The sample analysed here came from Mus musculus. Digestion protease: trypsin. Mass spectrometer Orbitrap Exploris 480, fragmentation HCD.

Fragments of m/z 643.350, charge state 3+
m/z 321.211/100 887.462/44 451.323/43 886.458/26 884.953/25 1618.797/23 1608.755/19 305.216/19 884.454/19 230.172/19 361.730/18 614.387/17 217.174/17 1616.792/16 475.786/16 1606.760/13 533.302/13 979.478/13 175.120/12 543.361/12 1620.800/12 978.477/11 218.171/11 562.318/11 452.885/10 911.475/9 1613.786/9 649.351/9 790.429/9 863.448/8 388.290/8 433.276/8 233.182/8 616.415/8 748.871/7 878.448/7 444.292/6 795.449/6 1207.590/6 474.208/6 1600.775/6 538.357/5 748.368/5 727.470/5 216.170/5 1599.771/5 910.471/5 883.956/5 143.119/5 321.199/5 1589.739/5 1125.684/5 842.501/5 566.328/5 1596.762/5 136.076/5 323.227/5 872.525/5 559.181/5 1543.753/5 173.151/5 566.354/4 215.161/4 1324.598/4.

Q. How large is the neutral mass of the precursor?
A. 1927.028 Da, i.e. (m/z − 1.00728) × 3.

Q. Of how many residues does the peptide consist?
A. 11 residues.

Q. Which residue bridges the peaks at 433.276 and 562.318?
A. Difference 129.042, in line with glutamate (E) (residue mass 129.043).

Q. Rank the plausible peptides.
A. (+304.21)-QESVDDLDRDK(+304.21) - 0.99

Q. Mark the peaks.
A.
305.22  whole tag
361.73  y3²⁺
433.28  b1
451.32  y1
475.79  y5²⁺
533.30  y6²⁺
562.32  b2
566.35  y2
649.35  b3
863.45  b5
978.48  b6
979.48  b6 M+1